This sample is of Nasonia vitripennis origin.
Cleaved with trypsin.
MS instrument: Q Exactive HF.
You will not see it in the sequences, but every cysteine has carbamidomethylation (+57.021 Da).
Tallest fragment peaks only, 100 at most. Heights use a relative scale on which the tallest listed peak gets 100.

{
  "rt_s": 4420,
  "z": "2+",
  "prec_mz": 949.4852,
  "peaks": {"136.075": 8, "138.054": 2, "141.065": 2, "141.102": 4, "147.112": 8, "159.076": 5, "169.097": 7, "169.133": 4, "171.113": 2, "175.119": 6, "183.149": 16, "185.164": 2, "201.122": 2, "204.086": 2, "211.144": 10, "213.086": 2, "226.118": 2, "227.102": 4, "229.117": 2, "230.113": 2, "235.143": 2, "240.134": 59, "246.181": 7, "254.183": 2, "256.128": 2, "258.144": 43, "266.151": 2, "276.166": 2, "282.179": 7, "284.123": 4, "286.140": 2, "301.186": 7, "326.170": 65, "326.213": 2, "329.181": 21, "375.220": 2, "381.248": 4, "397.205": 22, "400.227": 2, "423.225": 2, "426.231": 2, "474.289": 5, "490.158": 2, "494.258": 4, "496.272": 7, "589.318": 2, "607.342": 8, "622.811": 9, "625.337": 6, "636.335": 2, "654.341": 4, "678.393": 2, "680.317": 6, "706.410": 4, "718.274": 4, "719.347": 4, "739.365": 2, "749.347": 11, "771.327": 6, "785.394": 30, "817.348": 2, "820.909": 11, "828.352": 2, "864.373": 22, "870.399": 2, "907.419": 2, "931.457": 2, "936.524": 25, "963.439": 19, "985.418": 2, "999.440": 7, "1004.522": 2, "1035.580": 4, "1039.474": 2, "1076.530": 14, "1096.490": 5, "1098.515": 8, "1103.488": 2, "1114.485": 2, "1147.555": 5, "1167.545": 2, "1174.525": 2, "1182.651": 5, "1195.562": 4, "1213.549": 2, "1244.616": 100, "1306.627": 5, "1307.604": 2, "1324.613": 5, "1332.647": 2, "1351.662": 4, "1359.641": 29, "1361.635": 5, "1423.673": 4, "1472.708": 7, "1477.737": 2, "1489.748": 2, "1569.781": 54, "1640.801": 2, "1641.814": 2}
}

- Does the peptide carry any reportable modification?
  No, none to report.

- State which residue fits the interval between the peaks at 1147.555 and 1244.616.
  With a residue mass of 97.053, proline (P) matches the gap of 97.061.

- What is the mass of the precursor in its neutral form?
  1896.956 Da, i.e. (m/z − 1.00728) × 2.

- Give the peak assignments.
  141.065  b(2)-H2O
141.102  internal AP-CO
147.112  y(1)
159.076  b(2)
169.097  internal AP
171.113  internal VA
183.149  internal PL-CO
201.122  internal LD-CO
211.144  internal PL
213.086  internal DP
229.117  internal LD
240.134  b(3)-H2O
246.181  y(2)
258.144  b(3)
282.179  internal APL
284.123  internal DPA
301.186  a(4)
326.170  internal PLD
329.181  b(4)
375.220  y(3)
381.248  internal VAPL
397.205  internal APLD
423.225  internal PLDP
426.231  b(5)
474.289  y(4)
490.158  internal VDCD
494.258  internal PLDPA
496.272  internal PALVD
589.318  y(5)
607.342  internal PLDPAL
622.811  y(11)++
636.335  b(7)-H2O
654.341  b(7)
680.317  y(12)++
749.347  y(6)
785.394  y(14)++
820.909  y(15)++
864.373  y(7)
963.439  y(8)
1076.530  y(9)
1147.555  y(10)
1244.616  y(11)
1359.641  y(12)
1472.708  y(13)
1569.781  y(14)
1640.801  y(15)
1641.814  y(15) M+1

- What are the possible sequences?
  1) ASVAPLDPALVDCDVEVK | almost certain, 99%

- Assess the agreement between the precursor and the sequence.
  m/z (calc) = 949.4824; error = +2.9 ppm.

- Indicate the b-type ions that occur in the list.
  b2, b3, b4, b5 and b7.

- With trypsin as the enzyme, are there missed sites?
  None were missed.